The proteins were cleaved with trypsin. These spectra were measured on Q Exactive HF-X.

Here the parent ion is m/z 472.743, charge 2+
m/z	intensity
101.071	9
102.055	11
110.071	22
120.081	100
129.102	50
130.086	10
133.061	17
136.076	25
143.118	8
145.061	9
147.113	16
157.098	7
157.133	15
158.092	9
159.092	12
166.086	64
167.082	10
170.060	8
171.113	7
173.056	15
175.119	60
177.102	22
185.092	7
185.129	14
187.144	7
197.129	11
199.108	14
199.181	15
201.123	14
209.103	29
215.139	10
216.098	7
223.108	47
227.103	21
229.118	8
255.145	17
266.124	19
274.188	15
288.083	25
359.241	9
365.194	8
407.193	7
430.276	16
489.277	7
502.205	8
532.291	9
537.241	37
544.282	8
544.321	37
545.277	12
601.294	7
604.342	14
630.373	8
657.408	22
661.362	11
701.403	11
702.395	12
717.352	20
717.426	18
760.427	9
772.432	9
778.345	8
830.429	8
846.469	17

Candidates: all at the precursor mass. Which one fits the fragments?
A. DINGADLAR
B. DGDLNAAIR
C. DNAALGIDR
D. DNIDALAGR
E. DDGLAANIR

B, peptide DGDLNAAIR. The matched b and y ions number 3 for A, 8 for B, 1 for C, 1 for D and 4 for E.

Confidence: 0.99
Labelled peaks:
- 145.061: a2+
- 158.092: y1-NH3+
- 173.056: b2+
- 175.119: y1+
- 288.083: b3+
- 359.241: y3+
- 430.276: y4+
- 544.321: y5+
- 657.408: y6+
- 772.432: y7+